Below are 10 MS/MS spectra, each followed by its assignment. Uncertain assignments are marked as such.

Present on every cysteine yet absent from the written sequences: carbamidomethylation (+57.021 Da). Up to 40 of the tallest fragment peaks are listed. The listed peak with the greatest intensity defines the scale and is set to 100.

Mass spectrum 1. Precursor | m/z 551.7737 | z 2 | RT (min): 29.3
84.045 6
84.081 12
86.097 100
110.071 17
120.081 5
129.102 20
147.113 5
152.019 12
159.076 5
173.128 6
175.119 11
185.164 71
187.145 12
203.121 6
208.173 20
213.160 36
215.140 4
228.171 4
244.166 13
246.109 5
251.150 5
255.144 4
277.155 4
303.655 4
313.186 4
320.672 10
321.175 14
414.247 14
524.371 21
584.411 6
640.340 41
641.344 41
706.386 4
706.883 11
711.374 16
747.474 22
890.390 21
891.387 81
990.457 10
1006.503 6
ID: unidentified

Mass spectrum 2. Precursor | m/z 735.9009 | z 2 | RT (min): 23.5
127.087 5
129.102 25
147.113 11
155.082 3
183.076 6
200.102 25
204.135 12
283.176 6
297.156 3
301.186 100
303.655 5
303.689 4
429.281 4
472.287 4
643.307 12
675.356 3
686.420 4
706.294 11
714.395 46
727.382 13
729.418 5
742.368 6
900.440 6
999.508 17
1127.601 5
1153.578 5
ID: AAGLEDQIGTLTPGK (prob. 0.35)
Ion assignments: y1 = 147.11, y2 = 204.14, y3 = 301.19, b3 = 200.10, y1-H2O = 129.10, y3-H2O = 283.18, b12-NH3 = 1153.58, precursor-NH3 2+ = 727.38, internal PG-CO = 127.09, internal PG = 155.08

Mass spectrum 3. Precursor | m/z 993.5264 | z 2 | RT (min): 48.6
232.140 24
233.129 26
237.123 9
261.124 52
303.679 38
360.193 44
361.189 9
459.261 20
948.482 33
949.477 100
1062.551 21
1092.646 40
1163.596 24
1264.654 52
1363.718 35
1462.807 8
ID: no reliable match

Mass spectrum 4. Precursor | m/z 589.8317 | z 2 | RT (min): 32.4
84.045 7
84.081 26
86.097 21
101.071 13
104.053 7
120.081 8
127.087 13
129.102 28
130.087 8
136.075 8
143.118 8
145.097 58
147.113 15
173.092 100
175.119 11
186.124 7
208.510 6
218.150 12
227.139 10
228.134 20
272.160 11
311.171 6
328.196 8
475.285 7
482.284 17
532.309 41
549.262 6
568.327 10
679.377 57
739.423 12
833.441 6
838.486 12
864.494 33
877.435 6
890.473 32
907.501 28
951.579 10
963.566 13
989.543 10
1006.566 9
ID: unidentified

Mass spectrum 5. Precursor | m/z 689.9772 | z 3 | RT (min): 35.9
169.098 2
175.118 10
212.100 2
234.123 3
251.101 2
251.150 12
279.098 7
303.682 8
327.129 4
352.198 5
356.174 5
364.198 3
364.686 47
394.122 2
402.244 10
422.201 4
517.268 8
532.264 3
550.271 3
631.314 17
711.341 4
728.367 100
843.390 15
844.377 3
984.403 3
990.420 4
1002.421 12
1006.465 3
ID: no peptide assigned

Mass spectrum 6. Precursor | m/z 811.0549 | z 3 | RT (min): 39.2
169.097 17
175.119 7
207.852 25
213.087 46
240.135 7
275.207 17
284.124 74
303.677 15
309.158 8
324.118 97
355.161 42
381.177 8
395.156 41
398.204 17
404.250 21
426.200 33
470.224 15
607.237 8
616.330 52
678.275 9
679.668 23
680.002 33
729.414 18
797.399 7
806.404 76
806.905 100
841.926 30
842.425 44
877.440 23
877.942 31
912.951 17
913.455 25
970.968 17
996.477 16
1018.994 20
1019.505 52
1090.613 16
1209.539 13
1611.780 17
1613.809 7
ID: unidentified

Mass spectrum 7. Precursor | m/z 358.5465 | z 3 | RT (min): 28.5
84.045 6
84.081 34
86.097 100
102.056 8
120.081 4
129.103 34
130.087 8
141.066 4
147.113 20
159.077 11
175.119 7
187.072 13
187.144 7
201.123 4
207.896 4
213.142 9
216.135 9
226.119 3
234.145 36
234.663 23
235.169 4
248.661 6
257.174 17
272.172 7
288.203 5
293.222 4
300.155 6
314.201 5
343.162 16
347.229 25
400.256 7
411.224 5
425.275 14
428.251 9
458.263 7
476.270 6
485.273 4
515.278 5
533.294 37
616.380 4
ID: unassigned

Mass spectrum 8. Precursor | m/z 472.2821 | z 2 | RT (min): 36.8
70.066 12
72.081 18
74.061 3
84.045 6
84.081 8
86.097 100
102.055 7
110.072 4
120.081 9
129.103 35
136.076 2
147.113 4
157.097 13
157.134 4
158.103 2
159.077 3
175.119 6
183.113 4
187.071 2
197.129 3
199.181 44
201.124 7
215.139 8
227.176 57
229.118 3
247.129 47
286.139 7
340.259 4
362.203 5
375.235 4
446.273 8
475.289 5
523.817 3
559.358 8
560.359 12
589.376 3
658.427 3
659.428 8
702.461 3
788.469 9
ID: GVEVLASLR (prob. 0.90)
Ion assignments: y1 = 175.12, y3 = 375.24, y4 = 446.27, y5 = 559.36, y6 = 658.43, b2 = 157.10, b3 = 286.14, a2 = 129.10, internal AS = 159.08, internal SL-H2O = 183.11, internal SL = 201.12, internal VE = 229.12, imm. V = 72.08, imm. E-H2O = 84.05, imm. L/I = 86.10, imm. E = 102.06, b2 isotope = 158.10

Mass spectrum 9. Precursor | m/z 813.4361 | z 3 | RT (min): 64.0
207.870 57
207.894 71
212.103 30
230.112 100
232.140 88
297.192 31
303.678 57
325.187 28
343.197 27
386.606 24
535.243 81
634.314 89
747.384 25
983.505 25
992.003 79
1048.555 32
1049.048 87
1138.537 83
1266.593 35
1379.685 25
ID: no peptide assigned

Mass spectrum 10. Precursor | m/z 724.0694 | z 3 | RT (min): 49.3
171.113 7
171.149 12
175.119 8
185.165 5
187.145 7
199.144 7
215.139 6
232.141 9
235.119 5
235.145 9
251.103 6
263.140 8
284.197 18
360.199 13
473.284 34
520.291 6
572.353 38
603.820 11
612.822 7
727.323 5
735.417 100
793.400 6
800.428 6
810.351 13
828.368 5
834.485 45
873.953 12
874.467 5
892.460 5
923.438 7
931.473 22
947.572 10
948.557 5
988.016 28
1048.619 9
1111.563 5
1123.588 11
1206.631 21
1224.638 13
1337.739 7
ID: IAPDDPAALAERGHALRALGR (prob. 0.15) / ALPGEIDGSGVPLGIPLPPSAGR (prob. 0.15) / DDARRALGLPSDAVVVGFVGR (prob. 0.15)
The fragments do not clearly separate these candidates.
Ion assignments, taking the likeliest candidate: y1 = 175.12, y2 = 232.14, y5 = 572.35

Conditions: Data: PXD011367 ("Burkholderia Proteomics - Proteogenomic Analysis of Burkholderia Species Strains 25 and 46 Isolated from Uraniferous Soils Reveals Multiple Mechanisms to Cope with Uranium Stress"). This sample is of Burkholderia sp. H5.7(2011) origin. Conditions of this sample: strain: SRS-46; genome: SAMN08567954; material: cells; treatment: uranyl nitrate; dose: 1000 µM uranium; time: 1 day; medium: 4 M medium with 0.04% yeast extract. Proteins were subjected to digestion with trypsin. Spectrometer: Q Exactive.